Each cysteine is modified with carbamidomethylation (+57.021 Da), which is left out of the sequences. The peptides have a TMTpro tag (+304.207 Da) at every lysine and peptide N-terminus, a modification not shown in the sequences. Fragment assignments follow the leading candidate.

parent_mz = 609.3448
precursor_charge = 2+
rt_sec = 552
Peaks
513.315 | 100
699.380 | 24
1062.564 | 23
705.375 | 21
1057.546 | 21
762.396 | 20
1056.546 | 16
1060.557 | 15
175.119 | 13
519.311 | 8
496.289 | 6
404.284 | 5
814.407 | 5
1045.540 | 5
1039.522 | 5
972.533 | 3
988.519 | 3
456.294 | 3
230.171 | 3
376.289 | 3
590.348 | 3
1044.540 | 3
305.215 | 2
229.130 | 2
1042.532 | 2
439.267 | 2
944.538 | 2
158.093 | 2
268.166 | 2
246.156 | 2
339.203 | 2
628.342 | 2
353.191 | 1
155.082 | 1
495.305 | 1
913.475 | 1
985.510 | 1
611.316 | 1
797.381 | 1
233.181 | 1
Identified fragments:
  175.12 y1 +R
  246.16 y2 +A
  456.29 y4 +PL
  513.32 y5 +G
  628.34 y6 +D
  699.38 y7 +A
  814.41 y8 +D
  404.28 b1 +V
  519.31 b2 +D
  590.35 b3 +A
  705.38 b4 +D
  762.40 b5 +G
  972.53 b7 +PL
  158.09 y1-NH3
  229.13 y2-NH3
  439.27 y4-NH3
  496.29 y5-NH3
  611.32 y6-NH3
  797.38 y8-NH3
  376.29 a1
  944.54 a7
  155.08 int GP
  268.17 int GPL
  339.20 int GPLA
  305.22 intact tag
Candidate peptides:
- VDADGPLAR - 99%
Modifications: only the fixed ones
Formula: C46[13C]7H89N13[15N]2O17
Mass error: +1.2 ppm
Organism: Mus musculus
Specificity: one end was not made by the enzyme
Order not shown by the fragments: P6-L7

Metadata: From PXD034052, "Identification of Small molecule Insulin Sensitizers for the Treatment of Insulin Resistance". The material is from Mus musculus. The study develops a luminescence-based high-throughput assay for GLUT4 translocation and identifies a small-molecule insulin sensitizer that acts through Unc119 proteins, independently of PPAR. Proteomics samples were TMTpro 16-plex labelled, pooled and fractionated, so each run holds a mix of conditions. Sample conditions: multiplex: pooled TMTpro-16plex channels of mixed experimental conditions. Cleaved with trypsin. Spectra from Orbitrap Eclipse, fragmentation method HCD.